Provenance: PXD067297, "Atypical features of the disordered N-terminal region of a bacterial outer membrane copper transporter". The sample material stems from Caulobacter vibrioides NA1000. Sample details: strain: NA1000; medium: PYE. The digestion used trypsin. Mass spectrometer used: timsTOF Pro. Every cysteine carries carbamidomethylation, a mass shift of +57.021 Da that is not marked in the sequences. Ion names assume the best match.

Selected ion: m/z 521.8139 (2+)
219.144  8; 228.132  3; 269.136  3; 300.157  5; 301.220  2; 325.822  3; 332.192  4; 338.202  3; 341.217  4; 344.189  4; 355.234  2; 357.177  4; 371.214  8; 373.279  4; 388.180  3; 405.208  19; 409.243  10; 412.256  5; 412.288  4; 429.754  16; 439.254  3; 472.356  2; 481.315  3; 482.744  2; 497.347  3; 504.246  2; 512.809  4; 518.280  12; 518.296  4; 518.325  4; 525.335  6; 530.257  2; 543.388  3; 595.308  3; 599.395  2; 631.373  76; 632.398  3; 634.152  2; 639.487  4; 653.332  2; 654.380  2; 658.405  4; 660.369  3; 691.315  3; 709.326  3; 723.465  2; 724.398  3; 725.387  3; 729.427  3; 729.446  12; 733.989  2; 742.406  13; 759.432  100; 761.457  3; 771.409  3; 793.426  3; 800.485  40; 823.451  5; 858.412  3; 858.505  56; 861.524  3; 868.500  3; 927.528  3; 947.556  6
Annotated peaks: {"405.208": "y3", "518.296": "y4", "631.373": "y5", "759.432": "y6", "858.505": "y7", "429.754": "y7(2+)", "412.256": "b4", "525.335": "b5", "868.500": "b8", "388.180": "y3-NH3", "742.406": "y6-NH3", "371.214": "y6-H2O(2+)", "512.809": "precursor-H2O(2+)", "228.132": "internal VQ", "341.217": "internal LVQ", "355.234": "internal QLL"}
Potential peptides:
- ALVQLLTER: 99%
Modified residues: none | Formula: C46H83N13O14 | Monoisotopic mass: 1041.6182 Da | Intensity explained: 60% | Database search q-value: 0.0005 | Protein: chorismate mutase (CCNA_01173, A0A0H3C6N4) | Protein positions: 33-41 | Order not fixed by the main ion series: A1-L2, T7-E8